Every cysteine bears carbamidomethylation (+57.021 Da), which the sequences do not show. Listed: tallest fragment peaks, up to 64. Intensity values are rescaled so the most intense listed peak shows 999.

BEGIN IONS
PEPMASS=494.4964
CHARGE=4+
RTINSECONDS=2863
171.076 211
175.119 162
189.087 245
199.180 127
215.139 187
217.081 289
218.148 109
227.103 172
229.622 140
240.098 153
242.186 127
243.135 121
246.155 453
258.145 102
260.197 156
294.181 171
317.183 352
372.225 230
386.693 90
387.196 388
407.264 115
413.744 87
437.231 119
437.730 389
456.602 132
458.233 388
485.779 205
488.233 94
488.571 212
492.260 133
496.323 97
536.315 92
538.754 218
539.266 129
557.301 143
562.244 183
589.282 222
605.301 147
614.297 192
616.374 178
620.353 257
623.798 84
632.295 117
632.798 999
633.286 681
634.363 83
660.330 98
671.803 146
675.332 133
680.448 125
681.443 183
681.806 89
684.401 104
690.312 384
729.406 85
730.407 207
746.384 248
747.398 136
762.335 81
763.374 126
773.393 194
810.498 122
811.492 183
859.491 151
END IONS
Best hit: KEGKPTNVEEDDPELFK, 0.90
Mods: none
Chemical formula: C86H135N21O32
Calculated mass: 1973.9582 Da
Error: -0.9 ppm
Matched intensity: 10%
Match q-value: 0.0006
Measured neutral mass: 1973.956 Da
Ions assigned:
- b2, 258.145
- y2, 294.181
- y5^2, 317.183
- y3, 407.264
- b9^2, 492.260
- b11^2, 614.297
- b12^2, 671.803

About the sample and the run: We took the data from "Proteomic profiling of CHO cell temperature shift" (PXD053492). Organism: Cricetulus griseus. The sample: strain: CHO-K1 (monoclonal antibody producing); material: cells; medium: SFM-II; treatment: 37 °C (no shift). Peptides were generated by digestion with trypsin. The instrument in this experiment was Orbitrap Eclipse; ions were fragmented by HCD.